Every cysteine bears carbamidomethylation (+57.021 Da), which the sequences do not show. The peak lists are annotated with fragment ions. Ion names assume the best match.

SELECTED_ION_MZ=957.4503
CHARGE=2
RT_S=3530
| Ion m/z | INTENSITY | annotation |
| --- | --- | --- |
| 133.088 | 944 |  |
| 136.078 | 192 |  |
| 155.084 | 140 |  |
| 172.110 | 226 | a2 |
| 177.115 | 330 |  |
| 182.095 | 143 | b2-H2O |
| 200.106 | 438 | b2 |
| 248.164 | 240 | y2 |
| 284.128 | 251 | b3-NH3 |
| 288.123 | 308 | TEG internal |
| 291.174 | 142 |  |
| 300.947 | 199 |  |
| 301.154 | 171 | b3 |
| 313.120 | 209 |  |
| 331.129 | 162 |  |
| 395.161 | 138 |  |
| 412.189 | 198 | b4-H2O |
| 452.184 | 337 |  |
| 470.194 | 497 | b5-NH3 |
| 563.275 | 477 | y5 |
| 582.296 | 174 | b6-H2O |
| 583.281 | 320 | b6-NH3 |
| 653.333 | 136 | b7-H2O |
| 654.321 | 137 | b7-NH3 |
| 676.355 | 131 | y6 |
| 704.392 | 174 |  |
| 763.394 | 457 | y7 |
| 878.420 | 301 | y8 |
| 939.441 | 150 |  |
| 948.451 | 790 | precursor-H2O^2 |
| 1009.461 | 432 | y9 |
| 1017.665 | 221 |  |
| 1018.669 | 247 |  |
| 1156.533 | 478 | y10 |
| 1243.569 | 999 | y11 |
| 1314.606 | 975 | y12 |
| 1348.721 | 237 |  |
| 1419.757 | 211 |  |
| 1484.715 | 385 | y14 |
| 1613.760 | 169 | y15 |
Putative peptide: QATEGLASFMDSLGEETK
Probability correct: 90%
Modified residues: none
Precursor mass error: +7.1 ppm
Cleavages seen: 12 of 17
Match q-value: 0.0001

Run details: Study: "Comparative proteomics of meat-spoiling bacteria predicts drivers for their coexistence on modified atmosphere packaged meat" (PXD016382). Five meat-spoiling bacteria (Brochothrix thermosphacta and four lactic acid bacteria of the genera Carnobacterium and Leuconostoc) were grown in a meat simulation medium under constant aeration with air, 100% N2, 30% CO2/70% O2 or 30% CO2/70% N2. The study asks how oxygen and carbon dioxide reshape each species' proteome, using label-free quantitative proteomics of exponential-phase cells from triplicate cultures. Experimental condition: material: bacterial cells; medium: meat simulation medium; time: exponential growth phase. Digestion was done with trypsin. Instrument = Q Exactive HF-X; fragmentation = HCD.